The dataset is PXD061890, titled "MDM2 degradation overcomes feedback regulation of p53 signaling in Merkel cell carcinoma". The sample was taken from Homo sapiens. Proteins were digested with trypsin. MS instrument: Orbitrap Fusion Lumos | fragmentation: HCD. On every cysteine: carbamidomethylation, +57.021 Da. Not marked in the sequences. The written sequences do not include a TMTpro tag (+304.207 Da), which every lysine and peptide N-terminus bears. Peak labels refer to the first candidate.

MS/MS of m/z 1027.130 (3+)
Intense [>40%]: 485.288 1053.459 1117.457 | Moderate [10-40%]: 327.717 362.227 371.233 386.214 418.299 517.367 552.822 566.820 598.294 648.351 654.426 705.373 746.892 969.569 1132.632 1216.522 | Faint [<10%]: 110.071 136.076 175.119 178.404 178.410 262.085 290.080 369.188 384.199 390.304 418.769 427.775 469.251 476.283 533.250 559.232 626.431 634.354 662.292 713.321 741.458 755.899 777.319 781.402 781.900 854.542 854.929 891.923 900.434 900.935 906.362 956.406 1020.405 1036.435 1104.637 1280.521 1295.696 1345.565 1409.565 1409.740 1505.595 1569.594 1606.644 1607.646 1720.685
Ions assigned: y1 +R = 175.119, y3 +PN = 386.214, y4 +M[Oxidation] = 533.250, y5 +E = 662.292, y6 +D = 777.319, y7 +E = 906.362, y8 +N = 1020.405, y9 +P = 1117.457, y9 2+ = 559.232, y10 +Y = 1280.521, y11 +E = 1409.565, y12 +C = 1569.594, b1 +I = 418.299, b2 +V = 517.367, b3 +H = 654.426, b3 2+ = 327.717, b4 +S = 741.458, b4 2+ = 371.233, b5 +L = 854.542, b5 2+ = 427.775, b6 +D = 969.569, b6 2+ = 485.288, b7 +Y = 1132.632, b7 2+ = 566.820, b8 +Y = 1295.696, b8 2+ = 648.351, b9 +N = 1409.740, b9 2+ = 705.373, b10 2+ +T = 755.899, b12 2+ +CE = 900.434, y3-NH3 = 369.188, y4-CH4SO = 469.251, y5-CH4SO = 598.294, y6-CH4SO = 713.321, y8-CH4SO = 956.406, y9-CH4SO = 1053.459, y10-CH4SO = 1216.522, y11-CH4SO = 1345.565, y12-CH4SO = 1505.595, y13-CH4SO = 1606.644, y14-CH4SO = 1720.685, b4-H2O 2+ = 362.227, b5-H2O 2+ = 418.769, b6-H2O 2+ = 476.283, b10-H2O 2+ = 746.892, b12-NH3 2+ = 891.923, a1 = 390.304, a3 = 626.431, a7 = 1104.637, internal TC = 262.085, internal CE = 290.080, imm H = 110.071, imm Y = 136.076, b12 2+ 13C = 900.935, y13-CH4SO 13C = 1607.646
Candidates, best first: {"IVHSLDYYNTCEYPNEDEM[Oxidation]PNR": "99%"}
Mods: oxidation on M19
Chemical formula: C126[13C]7H196N32[15N]2O46S2
Theoretical neutral mass: 3078.3660 Da
Matched intensity: 90%
Bonds covered: 20 of 21
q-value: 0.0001
Protein: Serrate RNA effector molecule homolog (SRRT, Q9BXP5)
Position in protein: 618-639
Species: Homo sapiens
Residues the ladder does not order: P20-N21